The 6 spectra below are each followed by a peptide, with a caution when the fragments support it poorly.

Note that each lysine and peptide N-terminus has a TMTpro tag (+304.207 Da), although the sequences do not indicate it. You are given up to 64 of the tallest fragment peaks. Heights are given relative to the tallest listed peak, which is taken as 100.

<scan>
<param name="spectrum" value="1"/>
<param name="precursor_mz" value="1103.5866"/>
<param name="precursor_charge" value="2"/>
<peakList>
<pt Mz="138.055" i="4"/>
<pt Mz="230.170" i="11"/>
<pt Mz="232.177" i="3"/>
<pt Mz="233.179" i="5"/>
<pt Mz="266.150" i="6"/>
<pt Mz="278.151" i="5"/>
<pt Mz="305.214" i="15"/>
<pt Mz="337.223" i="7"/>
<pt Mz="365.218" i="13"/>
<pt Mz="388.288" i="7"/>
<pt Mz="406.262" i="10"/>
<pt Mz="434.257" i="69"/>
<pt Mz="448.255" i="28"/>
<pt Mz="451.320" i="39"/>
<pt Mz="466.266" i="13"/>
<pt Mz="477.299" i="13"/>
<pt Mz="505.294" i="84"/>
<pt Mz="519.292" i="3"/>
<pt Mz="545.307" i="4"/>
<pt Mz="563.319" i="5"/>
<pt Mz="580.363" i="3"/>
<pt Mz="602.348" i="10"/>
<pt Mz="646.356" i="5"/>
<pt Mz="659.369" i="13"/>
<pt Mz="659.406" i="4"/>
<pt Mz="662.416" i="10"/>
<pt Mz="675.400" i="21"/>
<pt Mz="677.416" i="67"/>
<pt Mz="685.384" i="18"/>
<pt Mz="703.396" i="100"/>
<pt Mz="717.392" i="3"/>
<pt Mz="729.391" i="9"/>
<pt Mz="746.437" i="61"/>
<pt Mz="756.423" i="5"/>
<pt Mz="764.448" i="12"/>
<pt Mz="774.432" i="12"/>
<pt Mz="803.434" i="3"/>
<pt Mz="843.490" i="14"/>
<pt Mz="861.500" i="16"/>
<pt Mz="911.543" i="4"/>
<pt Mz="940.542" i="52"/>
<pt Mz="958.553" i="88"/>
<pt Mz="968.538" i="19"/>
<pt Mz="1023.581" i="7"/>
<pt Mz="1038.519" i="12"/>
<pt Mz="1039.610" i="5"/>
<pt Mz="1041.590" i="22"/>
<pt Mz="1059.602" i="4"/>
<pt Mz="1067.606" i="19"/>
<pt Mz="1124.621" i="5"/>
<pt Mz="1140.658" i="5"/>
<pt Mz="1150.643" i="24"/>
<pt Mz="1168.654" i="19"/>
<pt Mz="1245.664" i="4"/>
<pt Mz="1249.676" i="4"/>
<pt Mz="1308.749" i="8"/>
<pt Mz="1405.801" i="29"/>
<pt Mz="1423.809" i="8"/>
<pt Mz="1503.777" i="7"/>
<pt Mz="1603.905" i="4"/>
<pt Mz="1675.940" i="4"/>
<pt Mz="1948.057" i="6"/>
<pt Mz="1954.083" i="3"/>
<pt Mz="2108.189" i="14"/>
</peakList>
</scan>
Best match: EAPTPPAVTPPS[Phospho]PEK, fair, 70%; or EAPTPPAVT[Phospho]PPSPEK, speculative, 30%
The fragments leave the site open.
Assigned peaks (best match):
266.150: int(PPA)
305.214: intact tag
365.218: int(PPAV)
406.262: a1
434.257: b1
451.320: y1
466.266: int(PPAVT)
477.299: a2
505.294: b2
563.319: int(PTPPAV)
580.363: y2
602.348: b3
659.406: y3-H2O
675.400: a4
677.416: y3
685.384: b4-H2O
703.396: b4
746.437: y4-H3PO4
843.490: y5-H3PO4
940.542: y6-H3PO4
968.538: b7
1038.519: y6
1039.610: a8
1041.590: y7-H3PO4
1067.606: b8
1140.658: y8-H3PO4
1150.643: b9-H2O
1168.654: b9
1308.749: y10-H3PO4
1405.801: y11-H3PO4
1503.777: y11
1603.905: y13-H3PO4

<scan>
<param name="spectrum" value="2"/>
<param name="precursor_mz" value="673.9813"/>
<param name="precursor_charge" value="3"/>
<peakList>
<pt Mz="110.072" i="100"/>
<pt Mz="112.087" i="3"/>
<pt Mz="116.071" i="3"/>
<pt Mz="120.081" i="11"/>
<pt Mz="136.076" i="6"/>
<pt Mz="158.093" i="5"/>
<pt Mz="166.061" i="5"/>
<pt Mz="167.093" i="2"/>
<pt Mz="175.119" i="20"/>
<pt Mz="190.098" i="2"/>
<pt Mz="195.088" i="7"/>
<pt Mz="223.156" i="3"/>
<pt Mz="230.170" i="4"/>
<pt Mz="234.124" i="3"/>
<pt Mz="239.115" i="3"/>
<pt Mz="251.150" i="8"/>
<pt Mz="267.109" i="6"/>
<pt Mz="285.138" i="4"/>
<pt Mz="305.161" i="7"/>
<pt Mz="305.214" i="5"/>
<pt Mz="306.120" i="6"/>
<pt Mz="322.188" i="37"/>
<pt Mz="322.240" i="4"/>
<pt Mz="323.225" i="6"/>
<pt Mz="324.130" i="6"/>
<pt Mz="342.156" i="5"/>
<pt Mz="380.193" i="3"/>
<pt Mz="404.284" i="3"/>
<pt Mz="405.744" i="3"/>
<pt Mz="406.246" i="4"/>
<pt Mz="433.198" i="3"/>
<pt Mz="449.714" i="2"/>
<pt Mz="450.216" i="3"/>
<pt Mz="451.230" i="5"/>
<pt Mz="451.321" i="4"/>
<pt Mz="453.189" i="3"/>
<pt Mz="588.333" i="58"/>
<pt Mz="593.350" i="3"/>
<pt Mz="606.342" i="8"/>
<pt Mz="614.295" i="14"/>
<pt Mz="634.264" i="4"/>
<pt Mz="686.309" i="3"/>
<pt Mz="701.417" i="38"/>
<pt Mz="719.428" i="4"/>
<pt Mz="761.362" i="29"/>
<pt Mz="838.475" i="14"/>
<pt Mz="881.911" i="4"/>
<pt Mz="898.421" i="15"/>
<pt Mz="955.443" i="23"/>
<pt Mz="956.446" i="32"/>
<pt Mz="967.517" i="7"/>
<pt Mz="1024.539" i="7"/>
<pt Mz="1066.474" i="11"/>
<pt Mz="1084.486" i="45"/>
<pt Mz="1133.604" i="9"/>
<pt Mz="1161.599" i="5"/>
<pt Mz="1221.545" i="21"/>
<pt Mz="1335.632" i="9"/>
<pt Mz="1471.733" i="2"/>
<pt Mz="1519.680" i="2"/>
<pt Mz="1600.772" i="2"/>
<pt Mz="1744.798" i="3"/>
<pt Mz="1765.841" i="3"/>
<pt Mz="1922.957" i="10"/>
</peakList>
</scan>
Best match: VS[Phospho]DLHEGHFYEFR, firm, 99%
Order taken from the database: S2-D3
Assigned peaks:
110.072: immonium H
112.087: immonium R-NH3
120.081: immonium F
136.076: immonium Y
158.093: y1-NH3
167.093: int(GH-CO)
175.119: y1
195.088: int(GH)
223.156: int(LH-CO)
239.115: int(HE-CO)
251.150: int(LH)
267.109: int(HE)
285.138: int(HF)
305.161: y2-NH3
305.214: intact tag
306.120: int(HEG-H2O)
322.188: y2
324.130: int(HEG)
342.156: int(GHF)
380.193: int(LHE)
404.284: b1
449.714: y6++
450.216: y6++ 13C
451.230: y3
588.333: b3-H3PO4
614.295: y4
686.309: b3
701.417: b4-H3PO4
761.362: y5
838.475: b5-H3PO4
898.421: y6
955.443: y7
967.517: b6-H3PO4
1024.539: b7-H3PO4
1066.474: y8-H2O
1084.486: y8
1161.599: b8-H3PO4
1221.545: y9
1471.733: b10-H3PO4
1600.772: b11-H3PO4

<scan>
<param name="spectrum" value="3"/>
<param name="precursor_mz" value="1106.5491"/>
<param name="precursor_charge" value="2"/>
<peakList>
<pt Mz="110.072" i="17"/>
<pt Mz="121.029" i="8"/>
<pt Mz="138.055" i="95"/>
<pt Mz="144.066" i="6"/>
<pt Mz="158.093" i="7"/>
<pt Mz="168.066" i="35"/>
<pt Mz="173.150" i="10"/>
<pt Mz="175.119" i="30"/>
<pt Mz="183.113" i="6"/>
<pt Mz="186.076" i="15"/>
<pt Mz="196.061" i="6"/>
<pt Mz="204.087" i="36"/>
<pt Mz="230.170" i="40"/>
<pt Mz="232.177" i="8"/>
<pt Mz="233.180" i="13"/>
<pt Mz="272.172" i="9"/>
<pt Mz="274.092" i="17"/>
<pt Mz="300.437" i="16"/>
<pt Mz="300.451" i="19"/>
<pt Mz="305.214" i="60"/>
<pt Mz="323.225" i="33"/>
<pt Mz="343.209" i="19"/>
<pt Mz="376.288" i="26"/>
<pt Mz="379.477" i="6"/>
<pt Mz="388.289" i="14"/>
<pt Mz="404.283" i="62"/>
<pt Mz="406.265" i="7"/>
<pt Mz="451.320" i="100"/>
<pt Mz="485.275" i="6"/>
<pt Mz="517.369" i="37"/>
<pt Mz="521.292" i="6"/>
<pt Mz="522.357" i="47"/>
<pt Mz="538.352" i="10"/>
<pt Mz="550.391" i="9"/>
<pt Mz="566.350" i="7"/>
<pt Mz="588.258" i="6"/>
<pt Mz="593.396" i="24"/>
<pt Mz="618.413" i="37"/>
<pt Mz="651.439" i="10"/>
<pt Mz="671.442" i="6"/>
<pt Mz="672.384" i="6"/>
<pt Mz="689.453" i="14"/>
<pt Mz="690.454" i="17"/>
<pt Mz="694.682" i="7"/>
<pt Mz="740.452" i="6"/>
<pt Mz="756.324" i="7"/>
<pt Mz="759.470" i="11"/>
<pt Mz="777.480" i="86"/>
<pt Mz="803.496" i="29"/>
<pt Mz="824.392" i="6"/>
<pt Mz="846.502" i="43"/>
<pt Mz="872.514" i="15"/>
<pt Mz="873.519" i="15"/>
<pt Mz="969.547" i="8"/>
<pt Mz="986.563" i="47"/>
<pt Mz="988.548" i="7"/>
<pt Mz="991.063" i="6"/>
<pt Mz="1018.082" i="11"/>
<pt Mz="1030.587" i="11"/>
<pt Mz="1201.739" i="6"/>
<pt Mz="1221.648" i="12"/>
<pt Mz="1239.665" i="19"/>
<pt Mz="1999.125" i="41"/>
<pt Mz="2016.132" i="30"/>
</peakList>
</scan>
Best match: VLTANS[Phospho]NPSS[Phospho]PSAAK, good, 90%
Order taken from the database: S6-S10, P11-S12
Assigned peaks:
305.214: intact tag
376.288: a1
404.283: b1
451.320: y1
517.369: b2
522.357: y2
593.396: y3
618.413: b3
671.442: b4-H2O
689.453: b4
759.470: y5-H2O
777.480: y5
803.496: b5
846.502: y6-H3PO4
872.514: b6-H3PO4
873.519: b6-H3PO4 13C
986.563: b7-H3PO4
1030.587: y8-H3PO4

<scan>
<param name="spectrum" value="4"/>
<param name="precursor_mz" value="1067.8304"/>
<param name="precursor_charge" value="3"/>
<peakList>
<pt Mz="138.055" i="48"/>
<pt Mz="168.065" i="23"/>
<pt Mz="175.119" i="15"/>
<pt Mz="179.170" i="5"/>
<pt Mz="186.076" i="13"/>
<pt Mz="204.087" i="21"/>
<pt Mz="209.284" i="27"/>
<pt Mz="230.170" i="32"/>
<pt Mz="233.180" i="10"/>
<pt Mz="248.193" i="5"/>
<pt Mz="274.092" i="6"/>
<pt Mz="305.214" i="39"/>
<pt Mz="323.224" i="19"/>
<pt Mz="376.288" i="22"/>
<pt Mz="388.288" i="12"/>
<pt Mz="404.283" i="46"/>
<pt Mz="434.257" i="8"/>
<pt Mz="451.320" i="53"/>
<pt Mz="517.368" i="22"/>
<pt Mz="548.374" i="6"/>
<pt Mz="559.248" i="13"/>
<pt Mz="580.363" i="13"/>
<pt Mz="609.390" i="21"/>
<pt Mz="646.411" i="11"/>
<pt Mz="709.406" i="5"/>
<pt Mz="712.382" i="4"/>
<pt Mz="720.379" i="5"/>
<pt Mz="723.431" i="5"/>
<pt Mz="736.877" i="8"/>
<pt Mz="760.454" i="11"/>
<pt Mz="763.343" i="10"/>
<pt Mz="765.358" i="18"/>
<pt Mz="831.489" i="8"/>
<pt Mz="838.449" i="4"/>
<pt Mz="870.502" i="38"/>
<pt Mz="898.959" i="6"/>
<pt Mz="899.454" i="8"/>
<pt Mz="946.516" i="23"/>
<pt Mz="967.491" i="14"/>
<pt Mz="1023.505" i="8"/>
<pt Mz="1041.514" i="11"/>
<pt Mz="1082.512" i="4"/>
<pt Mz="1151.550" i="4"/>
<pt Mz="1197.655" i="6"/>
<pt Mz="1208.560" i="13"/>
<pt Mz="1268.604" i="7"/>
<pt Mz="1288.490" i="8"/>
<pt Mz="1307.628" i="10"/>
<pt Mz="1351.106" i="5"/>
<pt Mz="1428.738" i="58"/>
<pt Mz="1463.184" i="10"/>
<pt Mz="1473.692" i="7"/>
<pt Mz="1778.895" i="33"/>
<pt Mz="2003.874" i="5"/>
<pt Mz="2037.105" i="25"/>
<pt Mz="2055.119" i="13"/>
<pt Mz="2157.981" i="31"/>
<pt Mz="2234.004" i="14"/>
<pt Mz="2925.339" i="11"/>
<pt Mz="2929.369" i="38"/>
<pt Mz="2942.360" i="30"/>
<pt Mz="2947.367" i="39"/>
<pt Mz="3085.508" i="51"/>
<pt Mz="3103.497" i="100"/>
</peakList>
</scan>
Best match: VIENADGS[Phospho]EEETDTRDADFNGTK, good, 90%; or VIENADGSEEET[Phospho]DTRDADFNGTK, speculative, 5%
The fragments leave the site open.
Order taken from the database: G7-D13, T14-D18, G21-T22
Assigned peaks (best match):
305.214: intact tag
376.288: a1
404.283: b1
451.320: y1
517.368: b2
609.390: y3
646.411: b3
723.431: y4
760.454: b4
831.489: b5
870.502: y5
946.516: b6
1428.738: y10
2157.981: y17-H3PO4
2234.004: b18-H3PO4

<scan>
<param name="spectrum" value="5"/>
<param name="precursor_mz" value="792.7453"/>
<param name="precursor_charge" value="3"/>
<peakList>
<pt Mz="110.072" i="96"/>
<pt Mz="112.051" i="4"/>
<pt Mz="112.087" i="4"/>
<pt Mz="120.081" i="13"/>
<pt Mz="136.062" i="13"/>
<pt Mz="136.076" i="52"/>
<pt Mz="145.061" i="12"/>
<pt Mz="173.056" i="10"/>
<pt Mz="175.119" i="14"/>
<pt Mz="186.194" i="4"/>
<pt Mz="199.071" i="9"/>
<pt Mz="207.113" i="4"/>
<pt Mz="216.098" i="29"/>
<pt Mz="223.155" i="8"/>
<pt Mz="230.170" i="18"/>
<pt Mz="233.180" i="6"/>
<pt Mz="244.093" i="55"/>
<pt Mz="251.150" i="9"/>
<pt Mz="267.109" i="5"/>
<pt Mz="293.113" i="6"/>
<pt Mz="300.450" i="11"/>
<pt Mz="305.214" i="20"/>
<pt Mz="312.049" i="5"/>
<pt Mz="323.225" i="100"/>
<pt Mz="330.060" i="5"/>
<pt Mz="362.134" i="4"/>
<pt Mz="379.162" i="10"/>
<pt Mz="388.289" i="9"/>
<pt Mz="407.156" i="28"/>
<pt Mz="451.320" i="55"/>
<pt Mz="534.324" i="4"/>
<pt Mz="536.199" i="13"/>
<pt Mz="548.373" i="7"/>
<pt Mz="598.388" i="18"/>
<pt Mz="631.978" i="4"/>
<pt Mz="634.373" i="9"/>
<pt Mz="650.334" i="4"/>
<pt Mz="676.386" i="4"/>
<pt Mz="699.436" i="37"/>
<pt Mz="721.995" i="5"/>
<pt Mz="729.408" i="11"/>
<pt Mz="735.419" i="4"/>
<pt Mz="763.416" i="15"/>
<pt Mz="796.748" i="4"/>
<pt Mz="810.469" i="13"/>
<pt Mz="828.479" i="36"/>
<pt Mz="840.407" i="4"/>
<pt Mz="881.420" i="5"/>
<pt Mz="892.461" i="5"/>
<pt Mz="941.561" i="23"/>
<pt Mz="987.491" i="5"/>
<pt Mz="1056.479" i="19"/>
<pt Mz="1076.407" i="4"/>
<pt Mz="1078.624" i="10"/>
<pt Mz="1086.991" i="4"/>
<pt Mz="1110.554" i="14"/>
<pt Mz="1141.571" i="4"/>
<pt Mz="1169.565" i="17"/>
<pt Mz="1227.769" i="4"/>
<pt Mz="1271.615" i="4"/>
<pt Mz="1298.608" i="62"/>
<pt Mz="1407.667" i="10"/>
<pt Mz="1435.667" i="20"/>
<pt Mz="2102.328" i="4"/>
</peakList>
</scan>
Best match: DHLVTAY[Phospho]NHLFETK, fair, 65%; or DHLVTAY[Phospho]NHLEFTK, speculative, 15%; or DHLVT[Phospho]AYNHLFETK, speculative, 10%
Assigned peaks (best match):
110.072: immonium H
120.081: immonium F
136.076: immonium Y
305.214: intact tag
451.320: y1
810.469: y4-H2O
828.479: y4
941.561: y5
1078.624: y6
1298.608: b8
1407.667: a9
1435.667: b9

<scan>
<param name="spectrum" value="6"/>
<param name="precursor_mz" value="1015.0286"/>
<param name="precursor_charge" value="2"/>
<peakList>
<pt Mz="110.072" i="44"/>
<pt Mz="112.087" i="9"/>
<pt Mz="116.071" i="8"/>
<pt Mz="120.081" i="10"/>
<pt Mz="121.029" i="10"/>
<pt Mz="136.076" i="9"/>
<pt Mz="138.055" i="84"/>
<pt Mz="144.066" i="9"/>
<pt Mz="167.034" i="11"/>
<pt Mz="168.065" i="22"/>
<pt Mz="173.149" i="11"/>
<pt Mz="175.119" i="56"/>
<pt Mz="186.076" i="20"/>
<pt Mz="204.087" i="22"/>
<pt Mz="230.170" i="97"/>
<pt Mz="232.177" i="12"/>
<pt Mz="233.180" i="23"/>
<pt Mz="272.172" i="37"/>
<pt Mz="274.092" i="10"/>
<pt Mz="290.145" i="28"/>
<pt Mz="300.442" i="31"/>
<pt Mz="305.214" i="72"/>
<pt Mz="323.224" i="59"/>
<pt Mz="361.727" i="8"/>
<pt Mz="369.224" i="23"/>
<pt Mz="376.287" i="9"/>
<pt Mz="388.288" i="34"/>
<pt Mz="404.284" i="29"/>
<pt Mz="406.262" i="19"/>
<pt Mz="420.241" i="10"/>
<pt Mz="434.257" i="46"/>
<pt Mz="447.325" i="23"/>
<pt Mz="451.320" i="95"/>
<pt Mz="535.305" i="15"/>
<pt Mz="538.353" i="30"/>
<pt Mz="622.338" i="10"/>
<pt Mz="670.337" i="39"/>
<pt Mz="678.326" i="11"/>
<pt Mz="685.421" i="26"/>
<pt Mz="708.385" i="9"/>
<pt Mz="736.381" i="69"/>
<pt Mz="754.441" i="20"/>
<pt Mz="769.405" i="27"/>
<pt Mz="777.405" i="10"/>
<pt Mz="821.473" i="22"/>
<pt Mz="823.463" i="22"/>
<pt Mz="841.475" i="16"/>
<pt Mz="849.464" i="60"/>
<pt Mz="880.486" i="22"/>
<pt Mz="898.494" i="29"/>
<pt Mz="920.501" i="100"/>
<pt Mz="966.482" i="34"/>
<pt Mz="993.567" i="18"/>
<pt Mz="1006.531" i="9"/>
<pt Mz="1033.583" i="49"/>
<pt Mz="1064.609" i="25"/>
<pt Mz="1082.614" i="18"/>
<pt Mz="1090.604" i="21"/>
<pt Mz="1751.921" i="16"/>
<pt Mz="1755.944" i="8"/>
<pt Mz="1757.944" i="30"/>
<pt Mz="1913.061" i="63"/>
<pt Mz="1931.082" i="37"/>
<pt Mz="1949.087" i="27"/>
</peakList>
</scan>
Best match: ETSNIALGSS[Phospho]FSK, good, 90%; or ETSNIALGS[Phospho]SFSK, speculative, 5%
The fragments leave the site open.
Order taken from the database: S9-S10
Assigned peaks (best match):
120.081: immonium F
305.214: intact tag
406.262: a1
434.257: b1
451.320: y1
535.305: b2
538.353: y2
622.338: b3
685.421: y3
708.385: a4
736.381: b4
754.441: y4-H3PO4
821.473: a5
841.475: y5-H3PO4
849.464: b5
898.494: y6-H3PO4
920.501: b6
1033.583: b7
1082.614: y8-H3PO4
1090.604: b8

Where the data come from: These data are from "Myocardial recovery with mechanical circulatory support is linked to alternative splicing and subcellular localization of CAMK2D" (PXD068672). Sample species: Homo sapiens. The study looks for molecular signatures of myocardial recovery after left ventricular assist device (LVAD) support in heart failure. Paired pre- and post-LVAD left ventricular samples from responders and non-responders, plus non-failing control hearts, were profiled by TMTpro quantitative proteomics and phosphoproteomics. SP3 digestion with Lys-C/trypsin, serial TiO2 then Fe-NTA phosphopeptide enrichment, TMTpro labelling, high-pH reversed-phase fractionation into 12 fractions, nanoLC C18 on Q Exactive HF-X, MS2 by HCD. The proteins underwent trypsin digestion. Data were collected on Q Exactive HF-X. Fragment m/z values are singly charged equivalents where a charge could be assigned, and as recorded otherwise.